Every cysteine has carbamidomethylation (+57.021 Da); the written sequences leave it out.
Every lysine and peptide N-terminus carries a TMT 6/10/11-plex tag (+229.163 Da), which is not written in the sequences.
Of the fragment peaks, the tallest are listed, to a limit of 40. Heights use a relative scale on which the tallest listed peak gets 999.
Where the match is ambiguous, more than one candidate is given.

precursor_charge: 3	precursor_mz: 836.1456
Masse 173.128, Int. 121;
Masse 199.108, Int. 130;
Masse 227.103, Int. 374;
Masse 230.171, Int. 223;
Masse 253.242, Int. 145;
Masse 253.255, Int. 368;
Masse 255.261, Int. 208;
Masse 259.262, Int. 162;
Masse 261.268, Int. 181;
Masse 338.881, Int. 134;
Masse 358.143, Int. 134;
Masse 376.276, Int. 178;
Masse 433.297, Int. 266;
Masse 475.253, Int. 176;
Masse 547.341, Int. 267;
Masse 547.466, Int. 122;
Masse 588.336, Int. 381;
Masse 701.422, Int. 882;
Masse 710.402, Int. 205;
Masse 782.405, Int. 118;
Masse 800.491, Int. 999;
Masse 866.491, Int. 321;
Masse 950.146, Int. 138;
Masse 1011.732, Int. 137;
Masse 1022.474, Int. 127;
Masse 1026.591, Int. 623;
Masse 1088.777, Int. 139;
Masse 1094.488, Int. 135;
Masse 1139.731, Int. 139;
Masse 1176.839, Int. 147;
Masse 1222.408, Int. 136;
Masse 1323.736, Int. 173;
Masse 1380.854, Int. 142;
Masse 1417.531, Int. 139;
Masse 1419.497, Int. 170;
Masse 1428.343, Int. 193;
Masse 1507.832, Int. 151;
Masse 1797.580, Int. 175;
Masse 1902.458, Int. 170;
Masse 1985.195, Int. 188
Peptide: NMIIVPEMIGSIIGVYNGK
Conf.: confident, 99%
PTMs: only the fixed ones
Chemical formula: C108[13C]8H194N24[15N]2O30S2
Theoretical neutral mass: 2505.4105 Da
Organism: Mytilus galloprovincialis
Measured neutral mass: 2505.415 Da
Stretches of unproven order: N1-M2, P6-E7, M8-I13, G14-V15
Marked peaks: 199.108 PE-28 internal | 227.103 PE internal | 230.171 cleaved tag | 358.143 PEM internal | 376.276 y1 | 433.297 y2 | 475.253 b2 | 547.341 y3 | 588.336 b3 | 701.422 b4 | 710.402 y4 | 800.491 b5 | 866.491 y6 | 1026.591 b7

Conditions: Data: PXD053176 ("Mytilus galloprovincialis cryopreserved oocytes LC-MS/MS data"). The sample analysed here came from Mytilus galloprovincialis. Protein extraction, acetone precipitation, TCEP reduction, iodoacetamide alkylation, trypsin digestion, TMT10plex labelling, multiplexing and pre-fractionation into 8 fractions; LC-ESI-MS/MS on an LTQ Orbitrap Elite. Conditions of this sample: material: oocytes; multiplexed conditions: seawater control, DMSO 1.5 M, ethylene glycol 1.5 M, each cryoprotectant with flash freezing or monitored slow freezing; fraction: 8. Protease used: trypsin. Recorded on LTQ Orbitrap Elite.